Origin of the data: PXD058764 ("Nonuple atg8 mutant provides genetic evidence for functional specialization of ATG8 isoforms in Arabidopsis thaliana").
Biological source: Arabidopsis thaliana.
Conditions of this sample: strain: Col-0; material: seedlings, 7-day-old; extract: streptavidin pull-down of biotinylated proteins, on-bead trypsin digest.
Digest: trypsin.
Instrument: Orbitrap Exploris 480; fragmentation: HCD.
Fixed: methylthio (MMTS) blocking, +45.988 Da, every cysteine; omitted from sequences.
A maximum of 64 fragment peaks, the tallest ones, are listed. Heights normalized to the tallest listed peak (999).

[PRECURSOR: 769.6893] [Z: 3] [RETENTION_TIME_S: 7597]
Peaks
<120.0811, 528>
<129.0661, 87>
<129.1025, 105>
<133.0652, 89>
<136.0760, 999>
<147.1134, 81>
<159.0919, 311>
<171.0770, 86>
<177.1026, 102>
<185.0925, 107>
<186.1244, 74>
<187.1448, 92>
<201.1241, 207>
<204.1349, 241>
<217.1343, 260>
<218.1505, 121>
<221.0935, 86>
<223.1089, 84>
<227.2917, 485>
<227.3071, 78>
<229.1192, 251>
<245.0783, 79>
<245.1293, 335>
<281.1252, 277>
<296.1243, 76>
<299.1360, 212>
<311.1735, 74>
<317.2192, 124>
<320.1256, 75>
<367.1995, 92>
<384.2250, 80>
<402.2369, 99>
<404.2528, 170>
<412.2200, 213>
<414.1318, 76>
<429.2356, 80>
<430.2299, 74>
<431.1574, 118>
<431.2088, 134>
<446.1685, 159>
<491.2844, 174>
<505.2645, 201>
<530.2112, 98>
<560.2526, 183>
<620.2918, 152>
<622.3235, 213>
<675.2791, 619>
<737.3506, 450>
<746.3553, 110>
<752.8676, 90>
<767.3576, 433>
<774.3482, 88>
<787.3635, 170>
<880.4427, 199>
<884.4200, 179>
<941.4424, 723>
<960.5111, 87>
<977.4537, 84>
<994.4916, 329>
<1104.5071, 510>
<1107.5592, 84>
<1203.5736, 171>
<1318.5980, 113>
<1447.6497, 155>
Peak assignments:
147.1134,y1
204.1349,y2
317.2192,y3
404.2528,y4
491.2844,y5
622.3235,y6
737.3506,y7
884.4200,y8
941.4424,y9
1318.5980,y12
1447.6497,y13
129.0661,b2
430.2299,b5
1104.5071,b10
1203.5736,b11
129.1025,y1-H2O
186.1244,y2-H2O
299.1360,b4-H2O
412.2200,b5-H2O
402.2369,a5
201.1241,internal-SL
217.1343,internal-PF-CO
221.0935,internal-YG
245.0783,internal-ED
245.1293,internal-PF
320.1256,internal-GFD
431.1574,internal-WED
431.2088,internal-PFW
560.2526,internal-PFWE
675.2791,internal-PFWED
774.3482,internal-PFWEDV
120.0811,imm F
136.0760,imm Y
159.0919,imm W
Call: GATSLPFWEDVYGFDMSSIGK (99%)
Mods: none | Formula: C106H151N23O33S | Calculated monoisotopic mass: 2306.0565 Da | Mass error: -4.5 ppm | Share of listed intensity explained: 65% | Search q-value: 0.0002 | Neutral mass: 2306.046 Da